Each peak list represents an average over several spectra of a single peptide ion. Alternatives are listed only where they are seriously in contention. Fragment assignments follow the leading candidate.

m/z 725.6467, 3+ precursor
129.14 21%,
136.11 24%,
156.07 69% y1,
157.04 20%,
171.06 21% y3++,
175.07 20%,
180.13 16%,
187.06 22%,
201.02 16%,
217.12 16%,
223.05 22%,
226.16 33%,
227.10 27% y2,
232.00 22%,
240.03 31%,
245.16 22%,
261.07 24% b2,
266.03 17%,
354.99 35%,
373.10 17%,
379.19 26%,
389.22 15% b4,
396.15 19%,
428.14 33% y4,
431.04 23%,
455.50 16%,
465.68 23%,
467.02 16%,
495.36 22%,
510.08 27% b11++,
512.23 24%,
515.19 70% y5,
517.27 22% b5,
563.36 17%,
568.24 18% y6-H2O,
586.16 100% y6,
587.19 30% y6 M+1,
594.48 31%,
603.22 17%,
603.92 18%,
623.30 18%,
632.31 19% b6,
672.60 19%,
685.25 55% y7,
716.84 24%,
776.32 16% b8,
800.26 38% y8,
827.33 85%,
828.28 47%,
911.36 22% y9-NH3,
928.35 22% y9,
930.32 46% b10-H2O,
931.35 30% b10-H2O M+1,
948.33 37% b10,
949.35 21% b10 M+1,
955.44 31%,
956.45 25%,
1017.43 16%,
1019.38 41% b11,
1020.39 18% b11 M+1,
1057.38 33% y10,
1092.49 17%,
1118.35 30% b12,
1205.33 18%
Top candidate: LM(ox)GAQDGSGDAVEQDVASSNAH (almost certain)
Modifications: oxidation on M2 | Protein match: Sucrose-phosphate synthase (SPS, P31927) | Residues: 898-919 | Protein's organism: Zea mays | Order taken from the database: L1-M2, G3-A4, G7-S8, G9-D10

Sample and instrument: The sample analysed here came from Zea mays. Fragmentation type: HCD. Fragment tolerance: 0.5 m/z.